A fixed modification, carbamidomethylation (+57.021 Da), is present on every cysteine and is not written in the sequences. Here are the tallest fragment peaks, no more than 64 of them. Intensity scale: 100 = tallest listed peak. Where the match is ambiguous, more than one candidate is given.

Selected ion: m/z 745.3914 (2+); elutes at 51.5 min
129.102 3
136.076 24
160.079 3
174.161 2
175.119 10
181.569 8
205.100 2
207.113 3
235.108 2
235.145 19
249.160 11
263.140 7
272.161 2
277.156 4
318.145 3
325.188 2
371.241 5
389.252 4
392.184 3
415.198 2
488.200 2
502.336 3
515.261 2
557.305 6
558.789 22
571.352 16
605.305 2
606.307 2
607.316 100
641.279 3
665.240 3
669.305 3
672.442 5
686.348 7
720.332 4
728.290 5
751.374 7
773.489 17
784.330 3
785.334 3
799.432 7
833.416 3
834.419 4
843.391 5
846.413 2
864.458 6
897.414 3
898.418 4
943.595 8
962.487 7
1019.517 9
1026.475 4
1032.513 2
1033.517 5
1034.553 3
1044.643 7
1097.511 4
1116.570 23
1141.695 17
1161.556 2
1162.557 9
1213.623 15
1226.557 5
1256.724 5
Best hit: YLPPGYLEGEPVR
Est. probability: 0.99
Molecular formula: C70H104N16O20 | Mass error: +4.7 ppm | Bond coverage: 9 of 12 | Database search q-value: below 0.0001 | Protein: DNA replication licensing factor MCM3 (MCM3, P24279) | Protein positions: 571-583
Interpreted peaks:
  607.316 y11^2
  136.076 immonium Y
  1116.570 y10
  558.789 y10^2
  1213.623 y11
  249.160 a2
  175.119 y1
  1019.517 y9
  962.487 y8
  799.432 y7
  686.348 y6
  557.305 y5
  371.241 y3
  277.156 b2
  318.145 int(PGY)
  415.198 int(PPGY)
Apparently also in the isolation window: YVEAQLDAFEM(ox)R, 2+, precursor 744.35. Ions: b2 263.140, b3 392.184, y5 669.305, y6 784.330, y7 897.414

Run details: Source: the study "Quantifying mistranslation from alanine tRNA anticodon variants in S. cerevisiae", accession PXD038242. The sample was taken from Saccharomyces cerevisiae. Sample details: material: cells; medium: medium lacking leucine and uracil. The protein sample was treated with trypsin for digestion. Precursors were fragmented using HCD; instrument: Orbitrap Eclipse.